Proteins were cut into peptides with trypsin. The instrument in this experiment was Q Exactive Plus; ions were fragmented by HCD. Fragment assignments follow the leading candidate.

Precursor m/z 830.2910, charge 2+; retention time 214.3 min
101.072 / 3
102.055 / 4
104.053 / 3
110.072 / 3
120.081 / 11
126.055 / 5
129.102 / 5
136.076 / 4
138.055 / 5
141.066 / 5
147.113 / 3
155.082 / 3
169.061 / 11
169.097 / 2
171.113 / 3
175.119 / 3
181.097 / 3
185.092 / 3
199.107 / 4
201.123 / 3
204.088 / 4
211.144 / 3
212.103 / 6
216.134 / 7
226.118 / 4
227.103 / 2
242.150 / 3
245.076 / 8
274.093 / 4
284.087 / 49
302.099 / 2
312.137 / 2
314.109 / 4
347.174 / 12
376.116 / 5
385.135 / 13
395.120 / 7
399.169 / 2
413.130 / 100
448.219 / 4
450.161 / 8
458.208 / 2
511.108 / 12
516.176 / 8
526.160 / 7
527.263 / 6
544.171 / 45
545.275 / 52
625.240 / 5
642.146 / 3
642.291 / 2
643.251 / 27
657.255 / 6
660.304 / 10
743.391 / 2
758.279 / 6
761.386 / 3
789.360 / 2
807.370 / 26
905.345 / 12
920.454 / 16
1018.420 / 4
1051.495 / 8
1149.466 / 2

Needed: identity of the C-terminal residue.
K, lysine.

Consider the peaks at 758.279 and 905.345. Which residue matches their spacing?
They sit 147.066 apart, and that matches phenylalanine (F) (residue mass 147.068).

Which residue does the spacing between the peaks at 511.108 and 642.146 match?
The spacing comes out at 131.038. That corresponds to methionine (M), residue mass 131.040.

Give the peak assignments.
y(1) +K: 147.113
y(2) +S(+79.97): 314.109
y(5) +PTM: 643.251
y(6) +D: 758.279
y(7) +F: 905.345
y(8) +I: 1018.420
y(9) +M: 1149.466
b(4): 511.108
b(5) +M: 642.146
y(1)-H2O: 129.102
y(2)-H3PO4: 216.134
y(3)-H3PO4: 347.174
y(4)-H3PO4: 448.219
y(5)-H3PO4: 545.275
y(5)-H2O: 625.240
y(6)-H3PO4: 660.304
y(7)-H3PO4: 807.370
y(8)-H3PO4: 920.454
y(9)-H3PO4: 1051.495
b(2)-H3PO4: 169.061
b(3)-H3PO4: 284.087
b(4)-H3PO4: 413.130
b(5)-H3PO4: 544.171
b(6)-H3PO4: 657.255
internal PT-CO: 171.113
internal PT-H2O: 181.097
internal PT: 199.107
internal DE: 245.076
internal GDE: 302.099
internal DEM: 376.116
imm(E): 102.055
imm(M): 104.053
imm(F): 120.081

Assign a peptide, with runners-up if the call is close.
{"(+42.01)-S(+79.97)GDEMIFDPTMS(+79.97)K": "99%"}

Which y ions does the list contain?
y1, y2, y5, y6, y7, y8 and y9.

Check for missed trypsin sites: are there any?
The peptide contains none.

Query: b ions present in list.
b4 and b5.

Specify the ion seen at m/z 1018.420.
It is y(8) at m/z 1018.420: the last 8 residues (IFDPTMSK), charge 1+.